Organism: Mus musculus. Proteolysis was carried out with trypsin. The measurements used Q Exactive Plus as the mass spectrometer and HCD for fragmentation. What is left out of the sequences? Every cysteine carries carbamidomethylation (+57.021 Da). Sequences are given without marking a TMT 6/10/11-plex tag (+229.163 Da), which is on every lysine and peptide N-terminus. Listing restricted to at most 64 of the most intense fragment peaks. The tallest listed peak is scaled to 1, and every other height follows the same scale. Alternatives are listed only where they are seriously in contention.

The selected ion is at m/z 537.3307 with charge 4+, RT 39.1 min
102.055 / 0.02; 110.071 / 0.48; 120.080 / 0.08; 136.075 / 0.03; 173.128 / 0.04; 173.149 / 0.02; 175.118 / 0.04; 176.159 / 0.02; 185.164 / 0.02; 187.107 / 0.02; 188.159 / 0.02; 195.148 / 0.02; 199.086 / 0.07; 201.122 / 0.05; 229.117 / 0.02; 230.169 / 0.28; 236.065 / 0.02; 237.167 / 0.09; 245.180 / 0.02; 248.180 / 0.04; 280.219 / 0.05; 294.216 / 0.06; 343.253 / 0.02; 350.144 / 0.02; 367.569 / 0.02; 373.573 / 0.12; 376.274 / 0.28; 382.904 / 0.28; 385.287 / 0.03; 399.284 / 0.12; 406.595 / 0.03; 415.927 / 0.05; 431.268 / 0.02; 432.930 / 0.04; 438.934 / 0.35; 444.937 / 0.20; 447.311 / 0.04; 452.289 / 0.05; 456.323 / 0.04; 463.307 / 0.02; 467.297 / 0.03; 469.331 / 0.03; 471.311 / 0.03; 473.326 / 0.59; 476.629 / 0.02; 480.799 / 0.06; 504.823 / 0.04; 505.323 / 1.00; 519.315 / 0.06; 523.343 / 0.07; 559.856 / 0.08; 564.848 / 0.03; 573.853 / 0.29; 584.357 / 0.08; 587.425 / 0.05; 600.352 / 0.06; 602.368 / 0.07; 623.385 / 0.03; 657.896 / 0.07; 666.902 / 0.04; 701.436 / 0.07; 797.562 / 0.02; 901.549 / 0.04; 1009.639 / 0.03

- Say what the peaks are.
  y1 +K at 376.274 | y2 +P at 473.326 | y2++ at 237.167 | y3 +E at 602.368 | y4 +V at 701.436 | y6 +SI at 901.549 | b1 +K at 587.425 | b1++ at 294.216 | b3 +PL at 797.562 | b3++ at 399.284 | b5 +PD at 1009.639 | b5++ at 505.323 | b6++ +H at 573.853 | b6+++ at 382.904 | b7++ +V at 623.385 | b7+++ at 415.927 | b8++ +S at 666.902 | b8+++ at 444.937 | y3-H2O at 584.357 | b6-H2O++ at 564.848 | b8-H2O++ at 657.896 | int SI-CO at 173.128 | int VS at 187.107 | int SI at 201.122 | int VE at 229.117 | int PDH at 350.144 | imm E at 102.055 | imm H at 110.071 | whole tag at 230.169

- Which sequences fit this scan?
  1. KPLPDHVSIVEPK (confidence 99%)

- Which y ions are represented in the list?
  y1, y2, y3, y4 and y6.

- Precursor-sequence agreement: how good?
  Using the theoretical m/z of 537.3355, one obtains an error of -9.0 ppm.

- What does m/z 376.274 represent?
  m/z: 376.274 | Ion: y1 | Description: the last residue (K), charge 1+

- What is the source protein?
  Small ribosomal subunit protein uS3 (Rps3, P62908), residues 202 to 214.